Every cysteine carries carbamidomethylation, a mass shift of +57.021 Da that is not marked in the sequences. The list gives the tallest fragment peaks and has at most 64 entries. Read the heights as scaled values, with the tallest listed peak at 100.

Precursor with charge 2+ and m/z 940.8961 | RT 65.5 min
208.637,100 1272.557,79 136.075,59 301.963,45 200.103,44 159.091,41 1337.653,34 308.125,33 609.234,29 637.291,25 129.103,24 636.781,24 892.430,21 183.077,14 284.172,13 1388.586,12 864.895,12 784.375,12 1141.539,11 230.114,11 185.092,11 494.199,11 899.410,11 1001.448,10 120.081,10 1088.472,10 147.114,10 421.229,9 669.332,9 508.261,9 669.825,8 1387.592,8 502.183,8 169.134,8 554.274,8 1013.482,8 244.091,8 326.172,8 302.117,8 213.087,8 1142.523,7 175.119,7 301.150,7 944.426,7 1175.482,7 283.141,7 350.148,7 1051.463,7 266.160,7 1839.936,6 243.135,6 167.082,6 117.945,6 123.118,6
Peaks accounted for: {"136.08": "immonium Y", "159.09": "immonium W", "175.12": "y1", "308.13": "b3", "494.20": "b4", "609.23": "b5", "636.78": "y14 2+", "944.43": "y10", "1001.45": "y11", "1088.47": "y12", "1272.56": "y14", "1387.59": "y15", "1388.59": "y15 13C"}
Best candidate: SGYWDPSSGGGGYGASYGR
Certainty: highly likely
Alternatives: nothing close
Modifications: none
Chemical formula: C82H109N23O29
Precursor mass error: +0.8 ppm
Explained intensity: 36%
Backbone bonds with an ion: 7 of 18
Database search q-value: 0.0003
Neutral mass: 1879.778 Da

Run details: Organism of origin: Arabidopsis thaliana. Conditions of this sample: strain: Columbia-0; genotype: wild type. Digested with trypsin. MS/MS on Q Exactive HF, fragmentation by HCD.